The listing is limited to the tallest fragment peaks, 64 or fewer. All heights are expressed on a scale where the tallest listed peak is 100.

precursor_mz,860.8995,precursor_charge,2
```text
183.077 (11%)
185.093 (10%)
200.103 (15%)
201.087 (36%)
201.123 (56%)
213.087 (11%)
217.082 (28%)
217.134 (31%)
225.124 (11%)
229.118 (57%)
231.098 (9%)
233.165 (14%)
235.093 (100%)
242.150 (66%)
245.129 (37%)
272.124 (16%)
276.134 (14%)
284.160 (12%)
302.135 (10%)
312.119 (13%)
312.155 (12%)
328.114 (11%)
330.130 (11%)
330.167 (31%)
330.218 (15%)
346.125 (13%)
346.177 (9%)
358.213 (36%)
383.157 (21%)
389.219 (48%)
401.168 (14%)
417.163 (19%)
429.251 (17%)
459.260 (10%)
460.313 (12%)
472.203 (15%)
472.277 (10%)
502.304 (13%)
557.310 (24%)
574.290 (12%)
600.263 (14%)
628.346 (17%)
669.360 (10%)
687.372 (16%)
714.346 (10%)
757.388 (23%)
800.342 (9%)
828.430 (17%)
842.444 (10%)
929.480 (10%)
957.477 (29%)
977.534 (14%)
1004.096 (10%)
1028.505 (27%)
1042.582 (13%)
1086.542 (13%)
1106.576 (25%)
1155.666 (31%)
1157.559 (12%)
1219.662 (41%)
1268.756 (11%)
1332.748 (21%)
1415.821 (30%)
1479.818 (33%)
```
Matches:
1. DLTPFIAQAEAEAETD	90%
Mods: none; Chemical formula: C74H113N17O30; Theoretical neutral mass: 1719.7839 Da; Error: +0.3 ppm; Matched intensity: 40%; Bond coverage: 6 of 15; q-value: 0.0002; Neutral mass: 1719.784 Da; Order not shown by the fragments: D1-L2, P4-F5, A7-E10, A11-E14, T15-D16
Peak identities: 235.093 = y2 | 229.118 = b2 | 330.167 = b3 | 574.290 = b5 | 687.372 = b6 | 1086.542 = b10 | 217.082 = y2-H2O | 346.125 = y3-H2O | 417.163 = y4-H2O | 312.155 = b3-H2O | 669.360 = b6-H2O | 201.123 = a2 | 272.124 = internal AEA | 302.135 = internal AET | 312.119 = internal EAE-H2O | 330.130 = internal EAE | 346.177 = internal TPF | 358.213 = internal PFI | 401.168 = internal AEAE | 429.251 = internal PFIA | 459.260 = internal LTPF | 557.310 = internal PFIAQ | 628.346 = internal PFIAQA

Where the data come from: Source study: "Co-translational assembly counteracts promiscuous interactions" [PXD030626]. The sample was taken from Saccharomyces cerevisiae. The sample: material: affinity pull-down eluate. Protease used: trypsin. Spectra from Orbitrap Fusion Lumos. These are deconvoluted peaks, so an ion of higher charge, the precursor included, can appear at its 1+ m/z.